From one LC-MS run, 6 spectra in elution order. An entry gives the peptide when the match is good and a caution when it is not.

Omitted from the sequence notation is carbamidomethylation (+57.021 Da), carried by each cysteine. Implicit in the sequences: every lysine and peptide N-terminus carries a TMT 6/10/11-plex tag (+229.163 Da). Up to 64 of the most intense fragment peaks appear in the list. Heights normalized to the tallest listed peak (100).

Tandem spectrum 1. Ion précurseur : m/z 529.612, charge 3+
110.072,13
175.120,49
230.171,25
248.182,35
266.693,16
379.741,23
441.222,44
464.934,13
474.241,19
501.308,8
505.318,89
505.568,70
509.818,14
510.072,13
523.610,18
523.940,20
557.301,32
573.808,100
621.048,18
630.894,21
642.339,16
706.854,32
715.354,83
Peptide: EDAKEDHER
How sure: strong, 95%
Molecular formula: C60[13C]8H109N17[15N]2O24
Protein match: Nuclear pore complex protein Nup107 (NUP107, P57740)
Protein positions: 834-842
Assigned peaks: y1+ 175.120, y3+ 441.222, y7++ 557.301, b2+ 474.241, b6++ 573.808, b7++ 642.339, b8++ 706.854, parent-H2O+++ 523.610, parent-NH3+++ 523.940, imm. H 110.072, cleaved tag 230.171

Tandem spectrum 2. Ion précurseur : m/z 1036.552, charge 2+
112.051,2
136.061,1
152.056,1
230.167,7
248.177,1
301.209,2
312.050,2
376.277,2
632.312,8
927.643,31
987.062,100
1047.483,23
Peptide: ASEDTTSGS(ph)PPKK
How sure: moderate, 80%
Alternatives: ASEDTTS(ph)GSPPKK (very weak, 5%)
Protein match: Apoptosis inhibitor 5 (API5, Q9BZZ5)
Protein positions: 456-468
Assigned peaks for the first candidate: y1+ 376.277, y4+ 927.643, b1+ 301.209, b4+ 632.312, b9-H3PO4+ 1047.483

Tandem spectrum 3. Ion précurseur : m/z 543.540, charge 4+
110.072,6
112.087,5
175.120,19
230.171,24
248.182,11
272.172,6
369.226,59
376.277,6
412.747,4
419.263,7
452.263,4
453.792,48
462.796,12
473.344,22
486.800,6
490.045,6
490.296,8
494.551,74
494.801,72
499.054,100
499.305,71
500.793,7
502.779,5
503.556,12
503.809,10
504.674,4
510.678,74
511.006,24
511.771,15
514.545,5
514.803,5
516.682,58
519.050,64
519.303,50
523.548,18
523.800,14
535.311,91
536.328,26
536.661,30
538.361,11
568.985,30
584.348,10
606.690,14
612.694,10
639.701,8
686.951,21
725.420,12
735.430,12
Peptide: SYKYS(ph)PKT(ph)PPR
How sure: strong, 90%
Alternatives: S(ph)YKYSPKT(ph)PPR (very weak, 5%)
Molecular formula: C85[13C]12H156N19[15N]3O29P2
Assigned peaks for the first candidate: y1+ 175.120, y2+ 272.172, y3+ 369.226, y6++ 502.779, b3++ 419.263, b4++ 500.793, y6-H3PO4++ 453.792, b5-H3PO4++ 535.311, a2+ 452.263, parent-H3PO4++++ 519.050, imm. R-NH3 112.087, cleaved tag 230.171, parent-H3PO4++++ M+1 519.303

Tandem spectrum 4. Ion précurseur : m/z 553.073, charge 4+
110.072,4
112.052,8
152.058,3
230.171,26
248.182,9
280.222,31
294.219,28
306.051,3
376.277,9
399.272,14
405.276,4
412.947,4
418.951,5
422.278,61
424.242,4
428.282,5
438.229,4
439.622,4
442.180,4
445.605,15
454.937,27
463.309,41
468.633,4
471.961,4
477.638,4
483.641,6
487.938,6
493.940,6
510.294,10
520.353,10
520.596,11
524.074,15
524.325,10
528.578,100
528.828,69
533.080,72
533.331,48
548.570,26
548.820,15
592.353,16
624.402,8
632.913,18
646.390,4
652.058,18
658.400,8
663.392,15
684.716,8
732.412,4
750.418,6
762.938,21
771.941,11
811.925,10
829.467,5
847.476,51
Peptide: KPLEIRS(ph)PSAESK
How sure: very strong, 99%
Molecular formula: C86[13C]12H169N21[15N]3O30P
Protein match: RAD51-associated protein 1 (RAD51AP1, Q96B01)
Protein positions: 288-300
Assigned peaks: y1+ 376.277, y2+ 463.309, y3+ 592.353, y4+ 663.392, y5+ 750.418, y6+ 847.476, y6++ 424.242, y12++ 811.925, b1++ 294.219, b5++ 520.353, b6+++ 399.272, b7+++ 454.937, y5-H2O+ 732.412, y6-H2O+ 829.467, y12-H3PO4++ 762.938, b7-H3PO4++ 632.913, parent-H3PO4++++ 528.578, parent-H2O++++ 548.570, parent-NH3++++ 548.820, cleaved tag 230.171, parent-H3PO4++++ M+1 528.828

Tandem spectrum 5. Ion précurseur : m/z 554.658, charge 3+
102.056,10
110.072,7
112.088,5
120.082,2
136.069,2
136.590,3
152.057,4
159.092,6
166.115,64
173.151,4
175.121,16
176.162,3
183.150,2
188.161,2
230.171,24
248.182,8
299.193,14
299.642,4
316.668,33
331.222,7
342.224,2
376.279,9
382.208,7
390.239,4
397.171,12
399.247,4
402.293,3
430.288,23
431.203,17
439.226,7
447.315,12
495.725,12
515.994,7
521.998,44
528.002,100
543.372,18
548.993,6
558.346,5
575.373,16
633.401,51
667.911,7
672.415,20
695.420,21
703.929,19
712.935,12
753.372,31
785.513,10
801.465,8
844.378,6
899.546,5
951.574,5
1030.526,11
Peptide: S(ph)PLRNPLQAK
How sure: very strong, 99%
Molecular formula: C65[13C]8H127N18[15N]2O21P
Protein match: Zinc finger protein 40 (HIVEP1, P15822)
Protein positions: 65-74
Assigned peaks: y1+ 376.279, y2+ 447.315, y3+ 575.373, y5+ 785.513, y6+ 899.546, y9++ 633.401, b1+ 397.171, b4++ 382.208, b5++ 439.226, y2-NH3+ 430.288, y3-NH3+ 558.346, b5-H3PO4++ 390.239, parent-H3PO4+++ 521.998, imm. R-NH3 112.088, cleaved tag 230.171

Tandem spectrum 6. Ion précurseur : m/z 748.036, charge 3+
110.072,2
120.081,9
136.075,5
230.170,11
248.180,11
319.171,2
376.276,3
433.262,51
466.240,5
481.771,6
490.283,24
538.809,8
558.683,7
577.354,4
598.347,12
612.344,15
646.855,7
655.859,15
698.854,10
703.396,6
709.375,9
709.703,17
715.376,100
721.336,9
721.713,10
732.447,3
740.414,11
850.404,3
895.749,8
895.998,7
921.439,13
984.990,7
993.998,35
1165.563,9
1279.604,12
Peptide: YKDNPFSLGES(ph)FGSR
How sure: moderate, 80%
Alternatives: YKDNPFS(ph)LGESFGSR (very weak, 20%)
Protein match: ADP-ribosylation factor GTPase-activating protein 2 (ARFGAP2, Q8N6H7)
Protein positions: 358-372
Assigned peaks for the first candidate: y3+ 319.171, y4+ 466.240, b3++ 433.262, b4++ 490.283, b5++ 538.809, b6++ 612.344, b7++ 655.859, y9-H3PO4+ 921.439, y11-H3PO4+ 1165.563, y12-H3PO4+ 1279.604, b4-NH3++ 481.771, b7-H2O++ 646.855, b8-H2O++ 703.396, parent-H3PO4+++ 715.376, imm. F 120.081, imm. Y 136.075, cleaved tag 230.170

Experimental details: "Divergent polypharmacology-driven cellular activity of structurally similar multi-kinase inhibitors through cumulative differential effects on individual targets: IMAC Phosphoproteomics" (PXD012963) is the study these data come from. Species of origin: Homo sapiens. The sample: strain: NCI-H1155; material: cells; health: lung cancer cell line; dose: 1 µM; time: 3 h; extract: IMAC phosphopeptide enrichment; tmt channels: DMSO vehicle, foretinib, cabozantinib (duplicates each). Digestion enzyme: trypsin. The instrument was Q Exactive.